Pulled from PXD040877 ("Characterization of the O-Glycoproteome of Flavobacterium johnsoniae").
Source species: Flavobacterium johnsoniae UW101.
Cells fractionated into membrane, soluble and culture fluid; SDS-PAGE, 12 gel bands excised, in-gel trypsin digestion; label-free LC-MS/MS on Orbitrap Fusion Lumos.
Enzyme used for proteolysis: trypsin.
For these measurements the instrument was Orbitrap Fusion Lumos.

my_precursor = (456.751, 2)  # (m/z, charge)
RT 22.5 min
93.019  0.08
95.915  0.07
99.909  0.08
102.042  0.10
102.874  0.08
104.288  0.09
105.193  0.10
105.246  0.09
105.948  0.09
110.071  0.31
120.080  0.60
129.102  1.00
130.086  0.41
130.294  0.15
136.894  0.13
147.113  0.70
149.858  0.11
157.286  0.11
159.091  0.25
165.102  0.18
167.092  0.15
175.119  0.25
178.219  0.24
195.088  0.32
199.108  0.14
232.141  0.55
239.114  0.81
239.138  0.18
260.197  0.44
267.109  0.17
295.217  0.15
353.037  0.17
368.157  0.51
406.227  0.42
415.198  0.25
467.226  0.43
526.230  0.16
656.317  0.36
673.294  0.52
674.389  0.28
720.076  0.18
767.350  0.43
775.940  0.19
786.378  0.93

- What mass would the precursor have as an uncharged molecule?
  911.487 Da, the result of (m/z minus 1.00728) times 2.

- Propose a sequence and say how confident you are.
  {"THEVWIK": 0.98}

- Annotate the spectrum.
  110.071 (imm. H); 129.102 (y1-H2O); 130.086 (y1-NH3); 147.113 (y1); 159.091 (imm. W); 239.114 (b2); 260.197 (y2); 368.157 (b3); 406.227 (y6²⁺); 415.198 (int EVW); 467.226 (b4); 674.389 (y5)

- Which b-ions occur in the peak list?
  b2, b3 and b4.

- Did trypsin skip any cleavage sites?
  No, none.

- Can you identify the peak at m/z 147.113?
  The identity of the m/z 147.113 peak is y1: the last residue (K), charge 1+.

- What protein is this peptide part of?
  Cysteine synthase (Fjoh_4653, A5FAW7), residues 24 to 30.